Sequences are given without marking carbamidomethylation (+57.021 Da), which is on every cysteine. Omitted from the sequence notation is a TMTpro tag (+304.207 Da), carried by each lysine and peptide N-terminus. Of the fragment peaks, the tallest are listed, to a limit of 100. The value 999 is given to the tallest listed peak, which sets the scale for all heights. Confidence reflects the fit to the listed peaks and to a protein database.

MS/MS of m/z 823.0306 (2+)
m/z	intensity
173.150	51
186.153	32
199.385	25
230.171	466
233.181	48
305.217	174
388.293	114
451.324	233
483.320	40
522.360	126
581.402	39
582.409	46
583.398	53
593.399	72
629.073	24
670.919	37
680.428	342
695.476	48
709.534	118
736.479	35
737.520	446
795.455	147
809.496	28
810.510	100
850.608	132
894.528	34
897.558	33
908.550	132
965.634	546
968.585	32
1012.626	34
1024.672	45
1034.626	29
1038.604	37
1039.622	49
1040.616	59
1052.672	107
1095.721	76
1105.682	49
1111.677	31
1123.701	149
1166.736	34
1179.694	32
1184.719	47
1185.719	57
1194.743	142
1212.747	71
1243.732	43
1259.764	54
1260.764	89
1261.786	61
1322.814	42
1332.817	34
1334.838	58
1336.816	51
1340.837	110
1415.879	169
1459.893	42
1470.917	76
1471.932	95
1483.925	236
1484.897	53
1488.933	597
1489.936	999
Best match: KLDSAAK
Confidence: 99%
Elemental formula: C55[13C]21H132N12[15N]6O20 | Precursor error: +4.5 ppm | Matched intensity: 39% | Bond coverage: 6 of 6 | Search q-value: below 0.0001 | Protein: Dynactin subunit 1 (Dctn1, O08788) | Location: 979-985 | Neutral mass: 1644.047 Da
Fragment matches: {"tag ion": 305.22, "y1": 451.32, "y2": 522.36, "y3": 593.40, "y4": 680.43, "a1": 709.53, "b1": 737.52, "y5": 795.46, "b2": 850.61, "y6": 908.55, "b3": 965.63, "a4": 1024.67, "b4": 1052.67, "b5-H2O": 1105.68, "b5": 1123.70, "b6": 1194.74}

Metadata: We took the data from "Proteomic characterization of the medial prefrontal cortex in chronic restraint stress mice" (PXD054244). Sample: Mus musculus. Conditions of this sample: material: medial prefrontal cortex. The protein sample was treated with trypsin for digestion. The measurements were made on Orbitrap Fusion Lumos.